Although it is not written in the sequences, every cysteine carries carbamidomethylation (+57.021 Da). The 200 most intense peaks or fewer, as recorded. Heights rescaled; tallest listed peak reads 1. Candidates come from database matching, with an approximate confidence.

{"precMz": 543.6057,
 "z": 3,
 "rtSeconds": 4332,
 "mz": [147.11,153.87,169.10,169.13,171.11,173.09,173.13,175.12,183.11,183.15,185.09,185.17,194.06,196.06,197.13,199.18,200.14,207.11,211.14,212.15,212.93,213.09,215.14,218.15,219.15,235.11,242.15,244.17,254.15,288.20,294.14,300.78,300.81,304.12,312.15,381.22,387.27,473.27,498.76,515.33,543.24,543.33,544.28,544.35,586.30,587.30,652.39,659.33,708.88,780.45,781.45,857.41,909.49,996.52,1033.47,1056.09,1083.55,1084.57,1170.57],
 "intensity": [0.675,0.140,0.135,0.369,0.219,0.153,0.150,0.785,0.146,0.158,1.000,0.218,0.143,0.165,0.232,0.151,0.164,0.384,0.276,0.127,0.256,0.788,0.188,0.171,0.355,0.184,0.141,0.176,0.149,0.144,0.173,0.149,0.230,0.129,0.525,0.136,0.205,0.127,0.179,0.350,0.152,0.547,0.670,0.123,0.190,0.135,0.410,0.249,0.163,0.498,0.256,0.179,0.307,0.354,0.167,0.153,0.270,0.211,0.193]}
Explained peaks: internal PV-CO 169.13, y1 175.12, a2 185.09, internal PV 197.13, internal FS-CO 207.11, b2 213.09, internal FS 235.11, y2 288.20, b3-H2O 294.14, b3 312.15, y3 387.27, y9^2+ 498.76, y4 515.33, y5 652.39, y12^2+ 659.33, y13^2+ 708.88, y7 780.45, y7 M+1 781.45, y8 909.49, y9 996.52, y10 1083.55, y11 1170.57
Rank 1: DPVFSSSEGAHQVLR - confident, 99%
Modified residues: none; Molecular formula: C70H109N21O24; Bonds covered: 12 of 14; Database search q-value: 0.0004; Protein match: Vitamin K-dependent protein C (Proc, P31394); Protein's organism: Rattus norvegicus; Precursor neutral mass: 1627.795 Da; Termini: one end was not made by the enzyme

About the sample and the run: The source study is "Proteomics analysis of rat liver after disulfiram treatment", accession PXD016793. Source species: Rattus norvegicus. Protease: trypsin. Setup: Q Exactive, HCD.